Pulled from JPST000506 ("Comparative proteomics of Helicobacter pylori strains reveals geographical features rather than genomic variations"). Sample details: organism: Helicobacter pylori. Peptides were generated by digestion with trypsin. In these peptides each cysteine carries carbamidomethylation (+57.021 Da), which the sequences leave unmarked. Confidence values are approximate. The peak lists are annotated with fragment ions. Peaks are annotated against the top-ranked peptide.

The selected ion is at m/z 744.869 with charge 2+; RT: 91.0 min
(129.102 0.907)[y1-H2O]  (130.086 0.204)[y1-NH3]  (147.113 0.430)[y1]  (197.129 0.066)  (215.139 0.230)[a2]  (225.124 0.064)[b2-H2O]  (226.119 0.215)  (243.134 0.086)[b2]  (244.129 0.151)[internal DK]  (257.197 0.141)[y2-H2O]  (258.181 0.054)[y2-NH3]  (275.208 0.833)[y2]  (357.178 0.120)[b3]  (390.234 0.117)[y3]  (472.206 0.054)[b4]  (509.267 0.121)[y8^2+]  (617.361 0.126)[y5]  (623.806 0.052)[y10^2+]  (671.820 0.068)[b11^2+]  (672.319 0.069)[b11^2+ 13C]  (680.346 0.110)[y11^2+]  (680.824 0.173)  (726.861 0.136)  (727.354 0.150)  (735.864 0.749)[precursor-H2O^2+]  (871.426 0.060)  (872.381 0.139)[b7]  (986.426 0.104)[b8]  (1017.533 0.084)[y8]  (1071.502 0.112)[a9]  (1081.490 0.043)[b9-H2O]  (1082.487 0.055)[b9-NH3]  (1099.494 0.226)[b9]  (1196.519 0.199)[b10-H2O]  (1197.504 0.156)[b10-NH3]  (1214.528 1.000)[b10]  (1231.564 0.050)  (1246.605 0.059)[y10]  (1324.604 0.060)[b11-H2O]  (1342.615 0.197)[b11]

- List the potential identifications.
  ELNDERDNIDKK (0.99)